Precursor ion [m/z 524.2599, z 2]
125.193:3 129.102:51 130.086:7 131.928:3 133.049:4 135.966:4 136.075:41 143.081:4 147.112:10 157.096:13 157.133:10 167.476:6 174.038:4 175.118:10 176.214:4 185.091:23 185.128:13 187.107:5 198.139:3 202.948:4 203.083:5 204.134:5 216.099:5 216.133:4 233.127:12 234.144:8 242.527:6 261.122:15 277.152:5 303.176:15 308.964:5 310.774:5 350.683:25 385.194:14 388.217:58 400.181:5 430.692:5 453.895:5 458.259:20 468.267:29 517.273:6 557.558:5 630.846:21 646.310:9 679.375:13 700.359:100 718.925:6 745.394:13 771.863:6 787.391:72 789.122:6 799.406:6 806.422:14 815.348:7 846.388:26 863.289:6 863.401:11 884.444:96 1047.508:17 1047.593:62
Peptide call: YPSPSQPSGK, 0.99
Modifications: none
Calculated mass: 1046.5033 Da
Precursor mass error: +1.9 ppm
Matched intensity: 59%
Neutral mass: 1046.505 Da
Order taken from the database: P4-Q6, P7-S8
Peak labels: y1-H2O = 129.102; y1-NH3 = 130.086; immonium Y = 136.075; y1 = 147.112; int. PS-CO = 157.096; int. PS = 185.091; y2-NH3 = 187.107; y2 = 204.134; int. SQ = 216.099; a2 = 233.127; b2 = 261.122; y7 2+ = 350.683; y8-H2O 2+ = 385.194; y4 = 388.217; int. SPSQ = 400.181; y7 = 700.359; y8 = 787.391; y9 = 884.444; prec = 1047.508

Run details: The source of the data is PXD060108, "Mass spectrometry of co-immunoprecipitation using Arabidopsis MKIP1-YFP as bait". Taxonomy: Arabidopsis thaliana. Sample conditions: strain: Col-0; extract: anti-YFP co-immunoprecipitate. Protease used: trypsin. Mass spectrometer: Q Exactive. The peak lists were processed by MaxQuant, which moves fragments of known charge to their 1+ m/z.